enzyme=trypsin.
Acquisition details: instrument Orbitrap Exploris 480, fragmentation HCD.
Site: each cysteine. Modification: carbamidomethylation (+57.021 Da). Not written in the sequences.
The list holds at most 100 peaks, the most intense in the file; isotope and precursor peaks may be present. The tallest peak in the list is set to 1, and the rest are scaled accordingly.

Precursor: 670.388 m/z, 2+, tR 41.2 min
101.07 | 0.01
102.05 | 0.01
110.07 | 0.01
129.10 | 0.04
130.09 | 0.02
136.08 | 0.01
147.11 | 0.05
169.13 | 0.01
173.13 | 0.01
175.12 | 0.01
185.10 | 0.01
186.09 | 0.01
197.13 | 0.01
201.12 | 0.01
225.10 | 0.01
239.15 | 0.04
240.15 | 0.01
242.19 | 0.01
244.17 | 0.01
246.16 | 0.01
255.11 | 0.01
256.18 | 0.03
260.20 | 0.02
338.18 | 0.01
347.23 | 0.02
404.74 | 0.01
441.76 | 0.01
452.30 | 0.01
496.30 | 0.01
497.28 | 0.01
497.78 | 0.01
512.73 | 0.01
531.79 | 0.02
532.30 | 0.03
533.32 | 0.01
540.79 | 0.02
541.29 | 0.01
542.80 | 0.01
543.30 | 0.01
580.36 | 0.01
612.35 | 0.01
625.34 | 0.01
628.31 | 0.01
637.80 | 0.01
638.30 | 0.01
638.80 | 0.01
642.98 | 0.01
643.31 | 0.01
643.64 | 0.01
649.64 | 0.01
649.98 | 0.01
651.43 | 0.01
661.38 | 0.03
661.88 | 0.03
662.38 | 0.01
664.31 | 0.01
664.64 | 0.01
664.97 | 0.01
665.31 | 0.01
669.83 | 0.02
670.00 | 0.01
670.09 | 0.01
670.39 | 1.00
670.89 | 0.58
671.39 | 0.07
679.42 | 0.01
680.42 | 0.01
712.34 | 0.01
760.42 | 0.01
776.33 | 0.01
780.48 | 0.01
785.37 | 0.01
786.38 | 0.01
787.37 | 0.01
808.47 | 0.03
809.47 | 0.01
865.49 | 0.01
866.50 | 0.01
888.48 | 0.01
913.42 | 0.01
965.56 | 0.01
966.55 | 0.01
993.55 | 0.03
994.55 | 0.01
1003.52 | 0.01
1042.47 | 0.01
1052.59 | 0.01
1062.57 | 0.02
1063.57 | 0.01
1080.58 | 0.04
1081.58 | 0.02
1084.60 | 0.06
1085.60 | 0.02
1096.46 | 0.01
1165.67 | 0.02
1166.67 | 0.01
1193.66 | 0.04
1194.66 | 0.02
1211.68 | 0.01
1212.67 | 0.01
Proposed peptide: VRPVQVEGQSLK (0.99)
Theoretical neutral mass: 1338.7619 Da
Intensity explained: 91%
Precursor neutral mass: 1338.761 Da
Order not fixed by the main ion series: V1-R2, P3-V4
Interpreted peaks:
* 101.07 = Q immonium
* 102.05 = E immonium
* 129.10 = y_1-H2O
* 130.09 = y_1-NH3
* 147.11 = y_1
* 169.13 = PV-CO internal
* 173.13 = SL-CO internal
* 186.09 = GQ internal
* 197.13 = PV internal
* 201.12 = SL internal
* 239.15 = b_2-NH3
* 240.15 = b_2-NH3 isotope
* 242.19 = y_2-H2O
* 256.18 = b_2
* 260.20 = y_2
* 347.23 = y_3
* 404.74 = b_7++
* 452.30 = b_4
* 497.28 = b_9++
* 497.78 = b_9++ isotope
* 531.79 = b_10-H2O++
* 532.30 = y_5
* 540.79 = b_10++
* 541.29 = b_10++ isotope
* 542.80 = y_10++
* 543.30 = y_10++ isotope
* 580.36 = b_5
* 651.43 = a_6
* 661.38 = parent-H2O++
* 661.88 = parent-H2O++ isotope
* 662.38 = parent-H2O++ 2nd isotope
* 670.39 = parent++
* 670.89 = parent++ isotope
* 671.39 = parent++ 2nd isotope
* 679.42 = b_6
* 680.42 = b_6 isotope
* 760.42 = y_7
* 808.47 = b_7
* 809.47 = b_7 isotope
* 865.49 = b_8
* 888.48 = y_8
* 993.55 = b_9
* 994.55 = b_9 isotope
* 1062.57 = b_10-H2O
* 1063.57 = b_10-H2O isotope
* 1080.58 = b_10
* 1081.58 = b_10 isotope
* 1084.60 = y_10
* 1085.60 = y_10 isotope
* 1165.67 = a_11
* 1166.67 = a_11 isotope
* 1193.66 = b_11
* 1194.66 = b_11 isotope
Probable second peptide in the scan: QAM[+15.9949]KDITYEQCEHLAR, 3+, precursor 670.31. Ions: y_1 175.12, y_2 246.16, y_4 496.30, y_5 625.34, y_6 785.37, y_8 1042.47